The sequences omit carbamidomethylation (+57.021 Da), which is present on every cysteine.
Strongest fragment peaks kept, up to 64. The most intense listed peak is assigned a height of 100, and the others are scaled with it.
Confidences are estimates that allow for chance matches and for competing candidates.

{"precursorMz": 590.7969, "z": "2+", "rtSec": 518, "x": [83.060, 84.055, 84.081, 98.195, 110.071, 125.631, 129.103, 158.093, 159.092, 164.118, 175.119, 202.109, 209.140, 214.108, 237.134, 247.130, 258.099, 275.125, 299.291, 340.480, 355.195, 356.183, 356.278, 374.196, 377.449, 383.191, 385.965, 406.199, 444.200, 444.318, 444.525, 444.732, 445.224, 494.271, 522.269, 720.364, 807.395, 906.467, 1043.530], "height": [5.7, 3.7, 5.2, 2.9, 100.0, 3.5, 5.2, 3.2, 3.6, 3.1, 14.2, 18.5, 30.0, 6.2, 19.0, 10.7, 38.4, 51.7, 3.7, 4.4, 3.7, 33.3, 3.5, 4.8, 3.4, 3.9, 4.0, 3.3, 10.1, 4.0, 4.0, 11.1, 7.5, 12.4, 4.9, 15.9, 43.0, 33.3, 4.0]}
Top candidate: HHVSPEGVYR, near certain
Mods: none
Error: +0.6 ppm
Neutral mass: 1179.579 Da
Order not shown by the fragments: P5-E6, G7-Y9
Fragment matches: 110.071 -> imm. H | 275.125 -> b2 | 807.395 -> y7 | 356.183 -> b3-18 | 906.467 -> y8 | 209.140 -> internal-HV-28 | 237.134 -> internal-HV | 720.364 -> y6 | 175.119 -> y1 | 494.271 -> y4 | 444.732 -> y8-18^2 | 247.130 -> a2 | 445.224 -> y8-17^2 | 522.269 -> y9^2 | 374.196 -> b3 | 1043.530 -> y9 | 383.191 -> internal-PEGV | 158.093 -> y1-17

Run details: The protein sample was treated with trypsin for digestion. Spectra were acquired by HCD fragmentation; the instrument was Q Exactive.